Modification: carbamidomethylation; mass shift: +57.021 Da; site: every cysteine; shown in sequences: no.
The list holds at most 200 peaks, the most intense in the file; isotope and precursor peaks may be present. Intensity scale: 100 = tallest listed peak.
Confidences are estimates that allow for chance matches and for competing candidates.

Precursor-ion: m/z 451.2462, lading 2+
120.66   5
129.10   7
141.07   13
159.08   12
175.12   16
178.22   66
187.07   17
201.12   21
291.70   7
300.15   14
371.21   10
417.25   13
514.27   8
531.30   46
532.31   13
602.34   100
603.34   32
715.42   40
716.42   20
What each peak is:
175.12 y1 +R
417.25 y2 +K[+114.0429]
531.30 y3 +N
602.34 y4 +A
715.42 y5 +L
187.07 b2 +AD
300.15 b3 +L
514.27 y3-NH3
159.08 a2
532.31 y3 iso1
603.34 y4 iso1
716.42 y5 iso1
Peptide candidates:
#1 ADLANK[+114.0429]R [very strong]
Mods: a diglycine remnant of ubiquitin on K6; Molecular formula: C36H64N14O13; Error: +0.1 ppm; Explained intensity: 72%; Backbone bonds with an ion: 5 of 6; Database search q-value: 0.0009; Precursor neutral mass: 900.478 Da

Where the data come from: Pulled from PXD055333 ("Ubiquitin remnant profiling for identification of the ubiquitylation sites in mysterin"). Sampled organism(s): Homo sapiens. Sample details: strain: HEK293T; material: cells; genotype: mysterin RING finger and ATPase mutant (H4014N/K2426A/K2775A) overexpression; extract: K-ε-GG ubiquitin remnant peptide enrichment. The digestion used trypsin. Spectra were recorded on Orbitrap Fusion Lumos using HCD fragmentation.